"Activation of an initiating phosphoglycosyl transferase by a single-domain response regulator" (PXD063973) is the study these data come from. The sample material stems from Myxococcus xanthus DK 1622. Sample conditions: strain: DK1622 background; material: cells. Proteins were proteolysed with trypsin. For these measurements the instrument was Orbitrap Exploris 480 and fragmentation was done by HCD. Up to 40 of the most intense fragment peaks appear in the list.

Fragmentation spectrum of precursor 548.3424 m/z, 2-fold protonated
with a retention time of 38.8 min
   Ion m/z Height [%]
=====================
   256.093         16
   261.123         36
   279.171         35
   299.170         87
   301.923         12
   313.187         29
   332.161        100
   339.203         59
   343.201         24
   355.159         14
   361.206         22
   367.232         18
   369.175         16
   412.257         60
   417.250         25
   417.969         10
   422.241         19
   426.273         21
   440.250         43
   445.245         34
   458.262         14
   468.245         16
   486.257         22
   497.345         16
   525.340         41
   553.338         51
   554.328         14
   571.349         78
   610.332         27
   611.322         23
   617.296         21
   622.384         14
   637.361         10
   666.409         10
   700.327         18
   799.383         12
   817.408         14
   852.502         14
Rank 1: VAQLLPLQTL [near certain, 98%]
Formula: C51H90N12O14; Theoretical neutral mass: 1094.6699 Da; Mass error: +0.3 ppm; Share of listed intensity explained: 52%; Bond coverage: 5 of 9; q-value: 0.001; Taxon: Myxococcus xanthus; Precursor neutral mass: 1094.670 Da; Cleavage: one end was not made by the enzyme; Order taken from the database: V1-Q3, Q8-L10
Annotated peaks:
b3	299.170
y5	571.349
b4	412.257
internal PLQ	339.203
y5-H2O	553.338
internal PLQT	440.250
b5	525.340
internal AQL	313.187
y3-H2O	343.201
y3	361.206
internal AQLL	426.273
a5	497.345
y5-NH3	554.328
b6	622.384
y6-H2O	666.409